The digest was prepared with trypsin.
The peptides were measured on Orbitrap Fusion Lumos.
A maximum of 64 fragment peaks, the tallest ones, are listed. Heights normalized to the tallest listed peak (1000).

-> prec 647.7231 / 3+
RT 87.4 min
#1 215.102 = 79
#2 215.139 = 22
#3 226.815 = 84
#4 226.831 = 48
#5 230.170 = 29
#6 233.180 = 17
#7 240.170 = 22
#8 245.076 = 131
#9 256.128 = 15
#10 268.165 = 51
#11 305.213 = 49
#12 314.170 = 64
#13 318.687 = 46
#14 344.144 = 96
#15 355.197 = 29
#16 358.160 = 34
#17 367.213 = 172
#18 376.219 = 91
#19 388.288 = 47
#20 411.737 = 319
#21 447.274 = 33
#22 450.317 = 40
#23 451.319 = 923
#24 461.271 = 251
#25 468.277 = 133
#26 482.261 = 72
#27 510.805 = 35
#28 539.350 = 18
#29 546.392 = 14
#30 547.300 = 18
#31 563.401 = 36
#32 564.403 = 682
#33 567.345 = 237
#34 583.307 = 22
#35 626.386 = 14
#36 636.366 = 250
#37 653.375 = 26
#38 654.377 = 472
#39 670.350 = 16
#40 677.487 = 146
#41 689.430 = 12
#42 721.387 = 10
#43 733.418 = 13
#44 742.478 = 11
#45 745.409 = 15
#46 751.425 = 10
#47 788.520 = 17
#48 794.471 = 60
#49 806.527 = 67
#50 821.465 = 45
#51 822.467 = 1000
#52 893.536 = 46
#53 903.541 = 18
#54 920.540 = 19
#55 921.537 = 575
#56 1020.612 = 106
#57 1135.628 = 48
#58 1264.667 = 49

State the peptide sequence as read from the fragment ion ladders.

Taking the precursor at m/z 647.7231 with its charge of 3+, we get a neutral mass of 1940.147 Da.

With water plus a proton (19.018) as the starting point, the y ladder from the C-terminus reads:
y1 451.319: +432.301 = K(+304.21)
y2 564.403: +113.084 = L/I
y3 677.487: +113.084 = L/I
y4 806.527: +129.040 = E
Step from the last y ion to MH+: 1134.63 = a gap (residues unknown)

Reading from the N-terminal end, the b series starts at a proton (1.007):
b1 468.277: +467.270 = Y with the terminal +304.21
b2 567.345: +99.068 = V
b3 654.377: +87.032 = S
b4 751.425: +97.048 = P
b5 822.467: +71.042 = A
b6 921.537: +99.070 = V
b7 1020.612: +99.075 = V
b8 1135.628: +115.016 = D
b9 1264.667: +129.039 = E
Final b -> MH+ less water: 658.48 = a gap (residues unknown)

Peptide: [TMTpro]-YVSPAVVDELLK[TMTpro] | calculated mass: 1940.148 Da. The masses do not tell L from I, so that choice is not read from the ladders.

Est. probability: 0.99
Ion assignments: internal-VD (215.102), internal-DE (245.076), internal-SPA (256.128), internal-PAV (268.165), intact tag (305.213), internal-VVD (314.170), internal-VDE (344.144), internal-VSPA (355.197), internal-DEL (358.160), y1+ (451.319), b1+ (468.277), internal-PAVVD (482.261), a2+ (539.350), y2-H2O+ (546.392), y2+ (564.403), b2+ (567.345), a3+ (626.386), b3-H2O+ (636.366), b3+ (654.377), y3+ (677.487), b4-H2O+ (733.418), b4+ (751.425), y4-H2O+ (788.520), a5+ (794.471), y4+ (806.527), b5+ (822.467), a6+ (893.536), b6+ (921.537), b7+ (1020.612), b8+ (1135.628), b9+ (1264.667)